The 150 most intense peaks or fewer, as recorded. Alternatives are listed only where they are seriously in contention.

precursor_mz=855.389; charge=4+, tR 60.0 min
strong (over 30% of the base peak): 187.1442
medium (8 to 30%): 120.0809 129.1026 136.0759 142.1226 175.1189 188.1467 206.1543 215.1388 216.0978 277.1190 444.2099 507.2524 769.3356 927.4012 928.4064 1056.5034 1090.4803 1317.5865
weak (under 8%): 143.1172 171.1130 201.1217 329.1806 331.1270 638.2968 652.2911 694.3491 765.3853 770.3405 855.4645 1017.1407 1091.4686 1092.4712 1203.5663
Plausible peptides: {"TINTDIIHAGEGYAEYDTHNLYGTMMSSASR": "strong"}
Share of listed intensity explained: 69%; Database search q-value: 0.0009; Measured neutral mass: 3417.527 Da; Residues whose order the peaks leave open: T1-I2, T4-H19, G23-T24, S27-S30
Fragment annotation: imm(Y) (136.08), y1 (175.12), a2 (187.14), a2 M+1 (188.15), b2 (215.14), int. NT (216.10), b3 (329.18), int. NTD (331.13), int. INTD (444.21), y5 (507.25), y6 (638.30), y7 (769.34), y7 M+1 (770.34), y9 (927.40), y9 M+1 (928.41), y10 (1090.48), y11 (1203.57), y12 (1317.59)

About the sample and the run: Sample conditions: material: conidial surface peptides (trypsin shaving); medium: potato dextrose agar. Digested with trypsin. Run on Q Exactive HF.